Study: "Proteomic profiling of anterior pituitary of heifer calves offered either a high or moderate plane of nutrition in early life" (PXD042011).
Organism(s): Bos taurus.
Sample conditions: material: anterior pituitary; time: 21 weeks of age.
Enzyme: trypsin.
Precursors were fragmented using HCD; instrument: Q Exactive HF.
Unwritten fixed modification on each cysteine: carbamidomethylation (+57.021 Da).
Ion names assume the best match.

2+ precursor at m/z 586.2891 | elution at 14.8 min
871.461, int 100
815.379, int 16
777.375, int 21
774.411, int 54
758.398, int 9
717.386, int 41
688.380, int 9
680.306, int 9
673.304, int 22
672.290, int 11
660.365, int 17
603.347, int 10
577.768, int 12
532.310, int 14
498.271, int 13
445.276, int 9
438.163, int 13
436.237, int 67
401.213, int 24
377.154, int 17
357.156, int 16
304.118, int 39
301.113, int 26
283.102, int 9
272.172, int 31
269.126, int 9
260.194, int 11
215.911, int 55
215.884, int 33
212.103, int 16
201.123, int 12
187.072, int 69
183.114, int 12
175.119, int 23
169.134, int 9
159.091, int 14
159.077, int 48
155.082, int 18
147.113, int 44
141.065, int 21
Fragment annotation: 147.113 y1 +K, 260.194 y2 +L, 445.276 y4 +AN, 532.310 y5 +S, 603.347 y6 +A, 660.365 y7 +G, 717.386 y8 +G, 774.411 y9 +G, 871.461 y10 +P, 436.237 y10 2+, 187.072 b2 +GE, 301.113 b3 +N, 283.102 b3-H2O, 438.163 b5-NH3, 159.077 a2, 577.768 parent-NH3 2+, 155.082 internal-PG, 212.103 internal-NP, 269.126 internal-NPG
Possible peptides:
- GENPGGGASANLK (prob. 99%)
Intensity explained: 59% | Bonds covered: 10 of 12 | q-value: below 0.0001 | Residues the ladder does not order: G1-E2, A10-N11